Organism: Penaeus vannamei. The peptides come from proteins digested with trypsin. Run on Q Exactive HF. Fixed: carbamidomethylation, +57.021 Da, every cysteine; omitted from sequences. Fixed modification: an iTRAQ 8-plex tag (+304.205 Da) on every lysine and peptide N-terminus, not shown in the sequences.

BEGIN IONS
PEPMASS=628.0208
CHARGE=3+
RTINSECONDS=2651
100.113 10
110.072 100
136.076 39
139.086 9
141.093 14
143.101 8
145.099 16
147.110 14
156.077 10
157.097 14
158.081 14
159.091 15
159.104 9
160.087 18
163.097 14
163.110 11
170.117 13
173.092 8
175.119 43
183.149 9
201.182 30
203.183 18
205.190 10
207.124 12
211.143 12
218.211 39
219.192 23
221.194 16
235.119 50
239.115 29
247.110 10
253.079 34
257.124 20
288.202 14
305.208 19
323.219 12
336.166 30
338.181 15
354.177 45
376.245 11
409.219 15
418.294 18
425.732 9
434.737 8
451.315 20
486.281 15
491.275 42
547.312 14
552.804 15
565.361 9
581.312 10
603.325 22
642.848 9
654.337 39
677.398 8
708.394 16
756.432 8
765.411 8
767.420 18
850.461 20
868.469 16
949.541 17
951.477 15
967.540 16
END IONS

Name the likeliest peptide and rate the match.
{"ADYITVHTPLLPHT": "99%"}

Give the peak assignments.
110.072 [H immonium]; 235.119 [int. PH]; 354.177 [y3]; 491.275 [b2]; 136.076 [Y immonium]; 654.337 [b3]; 336.166 [y3-H2O]; 239.115 [y2-H2O]; 603.325 [b8(2+)]; 257.124 [y2]; 850.461 [b5-H2O]; 767.420 [b4]; 708.394 [b10(2+)]; 868.469 [b5]; 967.540 [b6]; 338.181 [int. TVH]; 552.804 [b7(2+)]; 211.143 [int. PL]; 207.124 [int. PH-CO]; 376.245 [b1]; 642.848 [b9-H2O(2+)]; 183.149 [int. PL-CO]; 677.398 [y6]

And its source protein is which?
D-3-phosphoglycerate dehydrogenase (C7M84_024205, A0A3R7MPQ8), residues 199 to 212.